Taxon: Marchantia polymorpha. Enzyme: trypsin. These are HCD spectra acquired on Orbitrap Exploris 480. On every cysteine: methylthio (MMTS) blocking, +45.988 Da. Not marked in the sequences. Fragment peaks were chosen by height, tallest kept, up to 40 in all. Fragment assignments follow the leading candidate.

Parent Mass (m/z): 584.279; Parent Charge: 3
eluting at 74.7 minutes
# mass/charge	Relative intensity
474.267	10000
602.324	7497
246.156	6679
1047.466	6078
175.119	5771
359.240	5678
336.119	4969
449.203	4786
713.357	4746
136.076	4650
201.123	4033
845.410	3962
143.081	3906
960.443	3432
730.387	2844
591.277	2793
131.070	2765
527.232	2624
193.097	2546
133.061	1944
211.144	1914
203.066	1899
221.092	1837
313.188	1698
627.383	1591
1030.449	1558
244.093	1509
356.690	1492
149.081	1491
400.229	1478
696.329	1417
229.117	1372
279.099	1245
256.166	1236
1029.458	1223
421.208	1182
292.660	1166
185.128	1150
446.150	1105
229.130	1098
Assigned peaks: 175.12 = y1, 246.16 = y2, 359.24 = y3, 474.27 = y4, 602.32 = y5, 730.39 = y6, 845.41 = y7, 960.44 = y8, 1047.47 = y9, 143.08 = b2, 256.17 = b3, 313.19 = b4, 591.28 = b6, 229.13 = y2-NH3, 292.66 = y5-H2O^2, 713.36 = y6-NH3, 356.69 = y6-H2O^2, 1029.46 = y9-H2O, 1030.45 = y9-NH3, 185.13 = AL internal, 193.10 = GY-CO internal, 201.12 = IS internal, 203.07 = SD internal, 221.09 = GY internal, 229.12 = DI internal, 244.09 = DQ internal, 279.10 = YD internal, 336.12 = GYD internal, 446.15 = SDDQ internal, 449.20 = LGYD internal, 136.08 = Y immonium
Sequence: AALGYDISDDQQDIAR, 99%
Theoretical neutral mass: 1749.8170 Da | Intensity explained: 86% | Backbone bonds with an ion: 13 of 15 | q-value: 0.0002 | Precursor neutral mass: 1749.815 Da | Cleavage: one end was not made by the enzyme | Stretches of unproven order: Y5-D6